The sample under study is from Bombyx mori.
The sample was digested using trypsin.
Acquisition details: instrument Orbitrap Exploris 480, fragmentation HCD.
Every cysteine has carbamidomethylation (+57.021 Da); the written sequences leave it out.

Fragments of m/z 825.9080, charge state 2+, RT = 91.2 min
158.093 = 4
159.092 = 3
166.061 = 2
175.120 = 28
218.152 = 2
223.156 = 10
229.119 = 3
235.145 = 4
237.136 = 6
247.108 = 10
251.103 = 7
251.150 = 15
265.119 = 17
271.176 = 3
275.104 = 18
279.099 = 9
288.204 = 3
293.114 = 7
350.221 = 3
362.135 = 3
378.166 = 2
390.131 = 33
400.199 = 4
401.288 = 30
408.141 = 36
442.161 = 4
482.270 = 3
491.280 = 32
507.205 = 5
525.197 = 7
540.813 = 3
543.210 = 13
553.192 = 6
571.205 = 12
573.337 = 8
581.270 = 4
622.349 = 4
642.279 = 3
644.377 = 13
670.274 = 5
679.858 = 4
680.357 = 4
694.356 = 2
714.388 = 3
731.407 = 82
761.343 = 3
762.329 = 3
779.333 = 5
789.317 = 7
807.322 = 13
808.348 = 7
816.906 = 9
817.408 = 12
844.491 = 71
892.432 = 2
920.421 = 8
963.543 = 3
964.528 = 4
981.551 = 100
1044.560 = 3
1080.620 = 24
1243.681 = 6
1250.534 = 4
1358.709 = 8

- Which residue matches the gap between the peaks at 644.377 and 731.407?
  The distance between the peaks is 87.030, which fits the residue mass of serine (S), 87.032.

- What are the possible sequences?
  EYDYVHLSAGDLLR (confidence 0.99)

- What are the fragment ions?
  158.093 [y(1)-NH3] | 175.120 [y(1)] | 223.156 [int. HL-CO] | 229.119 [int. DL] | 237.136 [int. VH] | 251.103 [int. YD-CO] | 251.150 [int. HL] | 265.119 [a(2)] | 271.176 [y(2)-NH3] | 275.104 [b(2)-H2O] | 279.099 [int. YD] | 288.204 [y(2)] | 293.114 [b(2)] | 350.221 [int. VHL] | 378.166 [int. DYV] | 390.131 [b(3)-H2O] | 400.199 [int. YVH] | 401.288 [y(3)] | 408.141 [b(3)] | 442.161 [int. YDY] | 482.270 [y(9)-H2O²⁺] | 491.280 [y(9)²⁺] | 540.813 [y(10)²⁺] | 543.210 [a(4)] | 553.192 [b(4)-H2O] | 571.205 [b(4)] | 573.337 [y(5)] | 622.349 [y(11)²⁺] | 642.279 [a(5)] | 644.377 [y(6)] | 670.274 [b(5)] | 679.858 [y(12)²⁺] | 680.357 [y(12)²⁺ M+1] | 731.407 [y(7)] | 789.317 [b(6)-H2O] | 816.906 [precursor-H2O²⁺] | 817.408 [precursor-H2O²⁺ M+1] | 844.491 [y(8)] | 920.421 [b(7)] | 963.543 [y(9)-H2O] | 964.528 [y(9)-NH3] | 981.551 [y(9)] | 1080.620 [y(10)] | 1243.681 [y(11)] | 1250.534 [b(11)] | 1358.709 [y(12)]

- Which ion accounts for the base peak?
  The peak at m/z 981.551 comes from y(9), that is, the last 9 residues (HLSAGDLLR), charge 1+.

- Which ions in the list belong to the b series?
  b2, b3, b4, b5, b7 and b11.

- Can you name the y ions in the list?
  y1, y2, y3, y5, y6, y7, y8, y9, y10, y11 and y12.